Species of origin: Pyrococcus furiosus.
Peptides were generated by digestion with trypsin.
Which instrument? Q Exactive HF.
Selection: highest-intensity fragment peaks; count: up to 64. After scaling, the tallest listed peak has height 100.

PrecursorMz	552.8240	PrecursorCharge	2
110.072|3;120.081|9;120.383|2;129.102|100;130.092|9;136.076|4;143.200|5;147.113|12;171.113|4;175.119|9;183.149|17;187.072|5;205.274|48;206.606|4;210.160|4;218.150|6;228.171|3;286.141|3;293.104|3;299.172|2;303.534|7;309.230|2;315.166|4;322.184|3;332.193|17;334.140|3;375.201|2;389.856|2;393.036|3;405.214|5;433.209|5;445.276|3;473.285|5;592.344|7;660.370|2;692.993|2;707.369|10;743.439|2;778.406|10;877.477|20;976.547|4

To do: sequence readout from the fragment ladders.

A precursor at m/z 552.8240 with charge 2+ means a neutral mass of 1103.633 Da.

With water plus a proton (19.018) as the starting point, the y ladder from the C-terminus reads:
y1 147.113: +128.095 = K
y2 218.150: +71.037 = A
y3 332.193: +114.043 = N
y4 445.276: +113.083 = L/I
y5 592.344: +147.068 = F
y6 707.369: +115.025 = D
y7 778.406: +71.037 = A
y8 877.477: +99.071 = V
y9 976.547: +99.070 = V
End of the y ladder to MH+: 128.09 = K

We read the b series from the N-terminus, starting from a proton (1.007):
b2 228.171: +227.164 = a gap that may be K + V (this step gives no order)
b? 660.370: +432.199 = a gap of unknown composition

Result: KVVADFINAK, 1103.634 Da (calculated). Telling L from I takes more than these masses.

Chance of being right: 0.99
Fragment assignments:
m/z 129.102: y1-H2O+
m/z 877.477: y8+
m/z 332.193: y3+
m/z 147.113: y1+
m/z 778.406: y7+
m/z 707.369: y6+
m/z 120.081: immonium F
m/z 592.344: y5+
m/z 218.150: y2+
m/z 433.209: internal-VADF
m/z 210.160: b2-H2O+
m/z 976.547: y9+
m/z 315.166: y3-NH3+
m/z 334.140: internal-ADF
m/z 445.276: y4+
m/z 228.171: b2+
m/z 286.141: internal-VAD
m/z 660.370: b6+
m/z 375.201: internal-FIN
m/z 299.172: internal-INA
m/z 309.230: b3-H2O+